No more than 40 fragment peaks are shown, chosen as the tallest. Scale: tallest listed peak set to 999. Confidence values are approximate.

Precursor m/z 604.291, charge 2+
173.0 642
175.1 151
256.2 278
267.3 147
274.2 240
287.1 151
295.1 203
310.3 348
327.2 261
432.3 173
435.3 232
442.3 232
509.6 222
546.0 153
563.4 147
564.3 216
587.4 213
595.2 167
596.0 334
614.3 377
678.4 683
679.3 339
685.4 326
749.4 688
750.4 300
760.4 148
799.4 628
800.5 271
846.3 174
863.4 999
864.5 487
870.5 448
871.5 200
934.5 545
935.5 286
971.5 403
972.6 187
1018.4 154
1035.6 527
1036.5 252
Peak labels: y(7) = 863.4, y(6) = 749.4, y(5) = 678.4, b(2) = 173.0, y(8) = 934.5, y(9) = 1035.6, y(7) M+1 = 864.5, y(5) M+1 = 679.3, y(6) M+1 = 750.4, y(8) M+1 = 935.5, b(3)-H2O = 256.2, b(4)-H2O = 327.2, y(9) M+1 = 1036.5, b(3) = 274.2, y(3) = 435.3, b(5)-NH3 = 442.3, y(4) = 564.3, y(7)-NH3 = 846.3, y(7)^2+ = 432.3, prec-H2O^2+ = 595.2, y(9)-NH3 = 1018.4, y(1) = 175.1
Suggested sequence: TATANANEIM[+15.9949]R
Confidence: very high
PTMs: oxidation on M10
Formula: C47H82N16O19S
Bond coverage: 8 of 10
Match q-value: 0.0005
Precursor neutral mass: 1206.567 Da
Stretches of unproven order: T1-A2, I9-M10

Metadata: An anaerobic enrichment culture dominated by Acetobacterium wieringae (with a minor Comamonas sp.) was grown on H2/bicarbonate with or without isoprene to find proteins involved in isoprene reduction to methylbutene. Label-free comparative metaproteomics of replicate cultures from both conditions was combined with metagenome-assembled genomes. The sample: organism: enrichment culture (Acetobacterium wieringae and Comamonas sp.); material: cells; medium: H2/bicarbonate minimal medium; treatment: no isoprene; time: 10 days. Proteolytic enzyme: trypsin. Which instrument and fragmentation? Orbitrap Fusion Lumos and HCD. Fragment m/z values are accurate only to about 0.5.